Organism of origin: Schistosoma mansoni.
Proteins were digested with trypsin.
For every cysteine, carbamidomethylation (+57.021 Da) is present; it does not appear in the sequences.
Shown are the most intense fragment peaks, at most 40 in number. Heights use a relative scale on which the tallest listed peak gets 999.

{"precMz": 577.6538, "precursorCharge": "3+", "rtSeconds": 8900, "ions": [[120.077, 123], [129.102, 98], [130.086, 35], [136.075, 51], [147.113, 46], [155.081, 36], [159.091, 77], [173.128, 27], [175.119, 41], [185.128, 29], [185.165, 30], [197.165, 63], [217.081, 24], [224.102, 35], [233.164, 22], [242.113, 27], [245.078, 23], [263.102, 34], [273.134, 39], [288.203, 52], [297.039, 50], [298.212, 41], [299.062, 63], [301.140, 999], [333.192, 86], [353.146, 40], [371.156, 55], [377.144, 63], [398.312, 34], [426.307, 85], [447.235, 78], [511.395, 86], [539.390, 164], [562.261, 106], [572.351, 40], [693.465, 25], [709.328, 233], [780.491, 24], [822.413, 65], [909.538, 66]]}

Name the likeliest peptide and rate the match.
KLAILPGSEIFDNWK (0.99)

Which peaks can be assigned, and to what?
129.102 y1-H2O
130.086 y1-NH3
147.113 y1
159.091 imm(W)
224.102 internal PGS-H2O
242.113 internal PGS
298.212 internal LAI
333.192 y2
371.156 internal PGSE
377.144 internal FDN
398.312 a4
426.307 b4
447.235 y3
511.395 a5
539.390 b5
562.261 y4
693.465 b7
709.328 y5
780.491 b8
822.413 y6
909.538 b9

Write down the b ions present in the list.
b4, b5, b7, b8 and b9.

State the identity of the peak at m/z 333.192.
What appears at m/z 333.192 is y2, namely the last 2 residues (WK), charge 1+.

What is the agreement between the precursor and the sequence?
The calculated m/z equals 577.6540; accordingly, the error equals -0.4 ppm.